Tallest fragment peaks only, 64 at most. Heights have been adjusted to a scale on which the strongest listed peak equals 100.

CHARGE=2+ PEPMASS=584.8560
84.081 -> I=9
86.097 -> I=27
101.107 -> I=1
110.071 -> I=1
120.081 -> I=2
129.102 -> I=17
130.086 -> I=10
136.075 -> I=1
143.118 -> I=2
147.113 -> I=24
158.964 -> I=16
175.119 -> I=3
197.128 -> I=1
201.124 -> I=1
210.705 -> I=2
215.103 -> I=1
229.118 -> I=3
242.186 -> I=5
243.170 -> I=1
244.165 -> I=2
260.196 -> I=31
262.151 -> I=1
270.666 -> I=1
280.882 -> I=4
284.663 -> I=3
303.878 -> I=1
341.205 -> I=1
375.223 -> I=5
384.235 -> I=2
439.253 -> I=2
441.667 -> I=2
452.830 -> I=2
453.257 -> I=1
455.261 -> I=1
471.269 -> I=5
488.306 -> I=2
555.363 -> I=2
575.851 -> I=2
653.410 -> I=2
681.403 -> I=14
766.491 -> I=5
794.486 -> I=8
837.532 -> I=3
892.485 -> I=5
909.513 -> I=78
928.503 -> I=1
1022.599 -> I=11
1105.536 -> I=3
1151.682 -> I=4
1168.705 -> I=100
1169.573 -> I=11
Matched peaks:
y1 +K	147.113
y2 +L	260.196
y3 +D	375.223
y4 +L	488.306
b3 +RVQ	384.235
b4 +S	471.269
b5^2 +P	284.663
b6 +L	681.403
b6^2	341.205
b7 +L	794.486
b8 +D	909.513
b8^2	455.261
b9 +L	1022.599
y1-H2O	129.102
y1-NH3	130.086
y2-H2O	242.186
y2-NH3	243.170
b4-H2O	453.257
b8-NH3	892.485
a6	653.410
a7	766.491
parent-H2O^2	575.851
parent	1168.705
int. LD-CO	201.124
int. LD	229.118
int. PLLD	439.253
Imm-K-NH3	84.081
Imm-L/I	86.097
Imm-K	101.107
Sequences that fit:
  RVQSPLLDLK: 99%
Elemental formula: C52H93N15O15
Precursor error: -0.1 ppm
Bonds covered: 7 of 9
Species: Nitrososphaera viennensis
Observed mass: 1167.697 Da

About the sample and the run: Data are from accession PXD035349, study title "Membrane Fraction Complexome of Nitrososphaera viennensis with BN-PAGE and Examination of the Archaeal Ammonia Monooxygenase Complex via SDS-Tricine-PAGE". Species sampled: Nitrososphaera viennensis EN76. Recorded for this sample: strain: EN76; material: membrane fraction; medium: freshwater medium with ammonium chloride and pyruvate; setting: continuous bioreactor culture; extract: n-dodecyl-beta-D-maltoside solubilised membrane proteins, gel bands. enzyme=trypsin. MS used: Q Exactive HF. Note that fragments of known charge are reported as if singly charged.